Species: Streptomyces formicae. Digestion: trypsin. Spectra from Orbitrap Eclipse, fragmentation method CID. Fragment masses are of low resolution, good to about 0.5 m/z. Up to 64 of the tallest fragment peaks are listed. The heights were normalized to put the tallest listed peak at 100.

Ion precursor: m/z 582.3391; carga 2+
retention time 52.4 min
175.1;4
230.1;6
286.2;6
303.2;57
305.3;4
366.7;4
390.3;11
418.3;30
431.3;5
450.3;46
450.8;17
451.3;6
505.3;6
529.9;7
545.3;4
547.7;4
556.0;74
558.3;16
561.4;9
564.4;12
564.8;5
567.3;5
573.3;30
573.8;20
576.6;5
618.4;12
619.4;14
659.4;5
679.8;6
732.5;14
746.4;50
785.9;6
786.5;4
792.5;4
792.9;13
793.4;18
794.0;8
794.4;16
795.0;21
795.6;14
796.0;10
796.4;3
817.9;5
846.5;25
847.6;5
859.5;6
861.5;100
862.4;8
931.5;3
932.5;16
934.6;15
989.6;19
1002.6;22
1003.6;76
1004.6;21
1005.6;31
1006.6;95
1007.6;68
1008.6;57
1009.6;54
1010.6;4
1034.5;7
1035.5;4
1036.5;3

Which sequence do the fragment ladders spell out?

Precursor m/z 582.3391 at 2+ works out to 1162.664 Da neutral mass.

Stepping through the y ions from the C-terminus, beginning from water plus a proton (19.018):
y1 175.1: +156.1 = R
y 303.2: +128.1 = a gap, perhaps Q, or A + G
y 545.3: +242.1 = a gap, perhaps E + L/I, or N + Q
y 659.4: +114.1 = N
y 746.4: +87.0 = S
Last y -> MH+ (whole peptide): 417.3 = L/I with the terminal +304.21

b ions, from the N-terminus, starting at a proton (1.007):
b1 418.3: +417.3 = L/I with the terminal +304.21
b2 505.3: +87.0 = S
b3 619.4: +114.1 = N
b4 732.5: +113.1 = L/I
b5 861.5: +129.0 = E
b6 932.5: +71.0 = A
b7 989.6: +57.1 = G
Subtracting water and the last b ion from MH+: 156.1 = R

Peptide: (+304.21)-ISNIEAGR | calculated mass: 1162.663 Da. The steps do not tell L from I, so the letters chosen there are not shown by the ladders.

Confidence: firm
Peak labels: [(861.5, "b5"), (303.2, "y3"), (746.4, "y7"), (573.3, "precursor-H2O^2"), (418.3, "b1"), (989.6, "b7"), (932.5, "b6"), (732.5, "b4"), (619.4, "b3"), (390.3, "a1"), (862.4, "b5 iso1"), (505.3, "b2"), (286.2, "y3-NH3"), (659.4, "y6"), (175.1, "y1"), (545.3, "y5")]